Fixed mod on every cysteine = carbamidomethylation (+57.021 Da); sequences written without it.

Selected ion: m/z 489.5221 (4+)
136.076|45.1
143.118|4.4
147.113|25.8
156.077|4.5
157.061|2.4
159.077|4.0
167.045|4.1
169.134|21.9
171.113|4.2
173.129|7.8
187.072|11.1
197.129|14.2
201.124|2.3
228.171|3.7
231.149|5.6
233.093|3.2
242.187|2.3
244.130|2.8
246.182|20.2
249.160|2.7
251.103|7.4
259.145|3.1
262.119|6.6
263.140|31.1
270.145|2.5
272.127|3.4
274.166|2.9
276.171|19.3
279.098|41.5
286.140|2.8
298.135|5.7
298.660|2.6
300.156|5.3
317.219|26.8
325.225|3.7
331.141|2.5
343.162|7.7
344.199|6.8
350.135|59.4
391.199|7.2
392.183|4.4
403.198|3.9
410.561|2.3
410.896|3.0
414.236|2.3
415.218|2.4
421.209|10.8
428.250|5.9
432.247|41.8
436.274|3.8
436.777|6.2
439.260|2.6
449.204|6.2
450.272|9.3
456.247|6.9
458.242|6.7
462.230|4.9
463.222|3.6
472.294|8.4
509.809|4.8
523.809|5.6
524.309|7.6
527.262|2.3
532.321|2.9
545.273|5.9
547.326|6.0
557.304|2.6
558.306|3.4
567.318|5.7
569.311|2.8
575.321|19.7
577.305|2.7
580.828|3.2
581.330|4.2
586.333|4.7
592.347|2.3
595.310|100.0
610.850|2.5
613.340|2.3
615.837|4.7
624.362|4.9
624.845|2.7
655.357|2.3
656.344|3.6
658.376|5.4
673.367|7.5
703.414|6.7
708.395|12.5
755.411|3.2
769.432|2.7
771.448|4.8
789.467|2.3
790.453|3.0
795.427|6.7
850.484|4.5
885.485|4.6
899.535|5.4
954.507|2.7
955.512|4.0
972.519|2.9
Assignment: FKDALKPVFNSLYDAVK - almost certain
Modifications: none
Formula: C93H143N21O25
Matched intensity: 74%
Cleavages seen: 13 of 16
Taxon: Gibberella zeae
Order not shown by the fragments: F1-K2, A4-L5, P7-V8
Identified fragments:
136.076	Imm-Y
143.118	internal AV-CO
147.113	y1
159.077	internal DA-CO
169.134	internal PV-CO
171.113	internal AV
173.129	internal SL-CO
187.072	internal DA
197.129	internal PV
201.124	internal SL
228.171	y2-H2O
242.187	internal LK
244.130	internal KD
246.182	y2
251.103	internal YD-CO
259.145	b2-NH3
262.119	internal FN
276.171	b2
279.098	internal YD
286.140	internal DAV
300.156	internal DAL
317.219	y3
325.225	internal KPV
344.199	internal PVF
350.135	internal YDA
391.199	b3
392.183	internal LYD
414.236	y4-H2O
415.218	y4-NH3
428.250	internal KDAL
432.247	y4
449.204	internal YDAV
450.272	b8²⁺
458.242	internal PVFN
463.222	internal LYDA
472.294	internal KPVF
523.809	b9²⁺
545.273	internal PVFNS
547.326	a5
557.304	b5-H2O
575.321	b5
577.305	y5-H2O
580.828	b10²⁺
581.330	b10²⁺+i
595.310	y5
615.837	b11-NH3²⁺
703.414	b6
708.395	y6
795.427	y7
899.535	b8

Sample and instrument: Source organism: Fusarium graminearum. Conditions of this sample: extract: stress granule-enriched fraction. Proteolytic enzyme: trypsin. Measurements were performed with Q Exactive as the instrument.